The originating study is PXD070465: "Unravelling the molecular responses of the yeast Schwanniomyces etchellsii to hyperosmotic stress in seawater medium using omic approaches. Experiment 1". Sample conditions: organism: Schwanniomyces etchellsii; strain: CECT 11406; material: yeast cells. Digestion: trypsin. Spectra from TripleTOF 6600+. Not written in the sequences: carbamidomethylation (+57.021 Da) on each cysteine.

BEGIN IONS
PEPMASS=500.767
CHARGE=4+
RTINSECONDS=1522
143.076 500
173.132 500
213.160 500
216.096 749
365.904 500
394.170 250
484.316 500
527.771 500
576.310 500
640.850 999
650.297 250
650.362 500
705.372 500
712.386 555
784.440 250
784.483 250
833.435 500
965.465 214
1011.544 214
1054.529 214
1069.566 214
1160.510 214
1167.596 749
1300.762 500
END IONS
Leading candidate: VLNTYEILNDIGKGEHGK, probability 90%
Modifications: none
Theoretical neutral mass: 1999.0375 Da
Intensity explained: 50%
Bond coverage: 6 of 17
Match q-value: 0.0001
Precursor neutral mass: 1999.039 Da
Order not fixed by the main ion series: V1-L2, N3-Y5, N9-I11, G12-K18
Ions assigned:
213.160  b2
216.096  int(NT)
527.771  y10²⁺
640.850  y12²⁺
705.372  y13²⁺
712.386  y7
833.435  b7
1054.529  y10
1167.596  y11